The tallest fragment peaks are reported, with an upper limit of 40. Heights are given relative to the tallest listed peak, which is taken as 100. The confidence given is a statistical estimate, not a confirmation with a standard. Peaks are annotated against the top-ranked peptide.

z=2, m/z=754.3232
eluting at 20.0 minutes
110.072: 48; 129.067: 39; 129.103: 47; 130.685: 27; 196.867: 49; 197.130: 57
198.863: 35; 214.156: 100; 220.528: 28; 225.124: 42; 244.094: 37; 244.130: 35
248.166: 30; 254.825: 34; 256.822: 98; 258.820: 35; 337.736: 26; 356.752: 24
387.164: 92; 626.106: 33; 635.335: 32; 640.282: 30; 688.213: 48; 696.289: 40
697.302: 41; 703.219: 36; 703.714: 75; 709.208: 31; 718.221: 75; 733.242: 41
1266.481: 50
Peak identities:
- 1266.48: y10
- 129.10: y1-H2O
- 244.13: y2-NH3
- 225.12: b2-NH3
- 214.16: a2
Proposed peptide: QINEEDEQNM(ox)NK - 0.60; alternatively other - 0.40
Observed mass: 1506.632 Da

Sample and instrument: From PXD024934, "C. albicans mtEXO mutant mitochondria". The sample was taken from Candida albicans. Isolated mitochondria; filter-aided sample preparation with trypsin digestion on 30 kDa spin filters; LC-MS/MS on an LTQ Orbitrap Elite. Protein digestion was performed with trypsin. Recorded with HCD fragmentation (instrument: LTQ Orbitrap Elite).